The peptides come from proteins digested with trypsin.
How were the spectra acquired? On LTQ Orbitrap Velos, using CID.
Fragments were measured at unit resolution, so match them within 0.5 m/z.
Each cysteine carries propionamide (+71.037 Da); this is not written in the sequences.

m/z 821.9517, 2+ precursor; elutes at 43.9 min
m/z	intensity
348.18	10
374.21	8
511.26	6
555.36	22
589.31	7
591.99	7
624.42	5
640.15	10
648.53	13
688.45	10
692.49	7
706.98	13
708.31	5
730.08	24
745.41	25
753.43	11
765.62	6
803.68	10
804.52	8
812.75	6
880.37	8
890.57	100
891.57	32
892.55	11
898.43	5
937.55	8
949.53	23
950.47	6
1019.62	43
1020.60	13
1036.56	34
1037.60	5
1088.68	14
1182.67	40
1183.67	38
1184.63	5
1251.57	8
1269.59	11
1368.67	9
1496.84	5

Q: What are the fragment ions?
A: 555.36 [y5+], 692.49 [y6+ +H], 890.57 [y8+ +PT], 1019.62 [y9+ +E], 1182.67 [y10+ +Y], 591.99 [y10++], 648.53 [y11++ +L], 730.08 [y12++ +Y], 765.62 [y13++ +A], 348.18 [b3+ +IAY], 624.42 [b5+ +LY], 753.43 [b6+ +E], 1088.68 [b9+ +PTH], 891.57 [y8+ M+1], 1020.60 [y9+ M+1]

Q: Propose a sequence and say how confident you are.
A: IAYLYEPTHPAVLR
How sure: 99%